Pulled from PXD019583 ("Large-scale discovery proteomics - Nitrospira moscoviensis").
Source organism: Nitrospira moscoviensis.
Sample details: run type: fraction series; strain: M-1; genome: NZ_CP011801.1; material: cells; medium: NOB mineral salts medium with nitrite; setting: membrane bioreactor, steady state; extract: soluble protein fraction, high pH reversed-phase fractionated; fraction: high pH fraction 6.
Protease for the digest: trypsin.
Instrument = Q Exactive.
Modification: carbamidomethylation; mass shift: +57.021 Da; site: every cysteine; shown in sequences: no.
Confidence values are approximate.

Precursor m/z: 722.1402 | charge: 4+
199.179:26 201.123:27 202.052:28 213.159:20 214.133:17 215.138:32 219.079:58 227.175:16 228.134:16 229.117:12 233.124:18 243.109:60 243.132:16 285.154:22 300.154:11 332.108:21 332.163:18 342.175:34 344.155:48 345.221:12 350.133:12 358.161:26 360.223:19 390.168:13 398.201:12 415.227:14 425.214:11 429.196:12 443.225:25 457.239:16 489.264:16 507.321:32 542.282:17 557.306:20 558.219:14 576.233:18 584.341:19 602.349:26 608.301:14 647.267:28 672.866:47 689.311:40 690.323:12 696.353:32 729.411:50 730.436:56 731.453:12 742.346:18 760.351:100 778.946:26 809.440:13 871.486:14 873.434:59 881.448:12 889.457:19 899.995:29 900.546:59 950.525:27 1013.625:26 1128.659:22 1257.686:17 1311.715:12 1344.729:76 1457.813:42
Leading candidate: AM[+15.9949]LEDIAILTGGQVISEDLGIKLENVK (confidence 0.99)
Mass error: -5.2 ppm
Matched intensity: 81%
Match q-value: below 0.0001
Protein: Chaperonin GroEL (groEL, A0A0K2G9S5)
Stretches of unproven order: A1-M2, E4-D5, G12-Q13, S16-E17, G20-I21, N25-K27
Interpreted peaks:
760.351: b7
1344.729: y12
243.109: int(GGQ)
900.546: y8
873.434: b8
219.079: b2
730.436: y6
729.411: y13^2
344.155: int(TGGQ)
672.866: y12^2
1457.813: y13
689.311: b6
342.175: int(GGQV)
696.353: b7-64
507.321: y9^2
215.138: int(LT)
899.995: y17^2
950.525: y18^2
201.123: int(IS)
778.946: y14^2
1013.625: y9
199.179: int(IL-28)
358.161: int(LED)
602.349: y5
1128.659: y10
285.154: int(GQV)
332.108: int(SED)
213.159: int(VI)
584.341: y5-18
360.223: y3
742.346: b7-18
576.233: b5
332.163: b3
489.264: y4
227.175: int(IL)
228.134: int(QV)
243.132: int(LE)
558.219: b5-18
871.486: y16^2
809.440: b8-64
390.168: int(M[+15.9949]LE)
429.196: int(EDIA)
229.117: int(DI)
300.154: int(DIA)